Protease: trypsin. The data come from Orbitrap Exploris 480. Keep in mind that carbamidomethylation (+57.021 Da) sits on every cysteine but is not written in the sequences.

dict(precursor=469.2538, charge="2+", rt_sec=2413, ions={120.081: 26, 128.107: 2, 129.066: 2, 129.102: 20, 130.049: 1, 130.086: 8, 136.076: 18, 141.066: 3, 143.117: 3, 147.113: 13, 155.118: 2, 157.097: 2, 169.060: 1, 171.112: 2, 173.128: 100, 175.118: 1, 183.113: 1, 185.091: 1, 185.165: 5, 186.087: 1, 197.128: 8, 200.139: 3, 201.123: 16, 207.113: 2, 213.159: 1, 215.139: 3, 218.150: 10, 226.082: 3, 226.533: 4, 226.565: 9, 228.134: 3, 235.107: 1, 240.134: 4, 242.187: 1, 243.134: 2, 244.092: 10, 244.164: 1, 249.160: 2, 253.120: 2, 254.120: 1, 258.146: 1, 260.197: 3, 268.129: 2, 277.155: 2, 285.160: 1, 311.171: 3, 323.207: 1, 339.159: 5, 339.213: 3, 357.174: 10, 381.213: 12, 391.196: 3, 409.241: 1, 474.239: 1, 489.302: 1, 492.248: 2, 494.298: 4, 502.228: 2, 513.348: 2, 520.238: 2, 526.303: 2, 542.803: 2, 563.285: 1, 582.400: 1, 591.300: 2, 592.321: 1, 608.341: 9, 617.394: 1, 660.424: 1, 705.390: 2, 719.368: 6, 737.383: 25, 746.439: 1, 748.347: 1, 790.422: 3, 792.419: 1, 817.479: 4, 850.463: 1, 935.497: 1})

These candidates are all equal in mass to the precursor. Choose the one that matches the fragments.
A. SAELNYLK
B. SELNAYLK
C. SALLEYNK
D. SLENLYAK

D fits best. The counts of b and y ions that match are 3 for A, 5 for B, 2 for C and 8 for D.

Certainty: 0.99
Fragment assignments:
* 129.10 = y1-18
* 130.09 = y1-17
* 136.08 = Imm-Y
* 147.11 = y1
* 173.13 = a2
* 183.11 = b2-18
* 200.14 = y2-18
* 201.12 = b2
* 207.11 = int YA-28
* 215.14 = int LE-28
* 218.15 = y2
* 226.08 = int EN-18
* 228.13 = int NL
* 235.11 = int YA
* 243.13 = int LE
* 244.09 = int EN
* 249.16 = int LY-28
* 277.16 = int LY
* 357.17 = int LEN
* 381.21 = y3
* 391.20 = int NLY
* 494.30 = y4
* 520.24 = int ENLY
* 608.34 = y5
* 719.37 = y6-18
* 737.38 = y6
* 850.46 = y7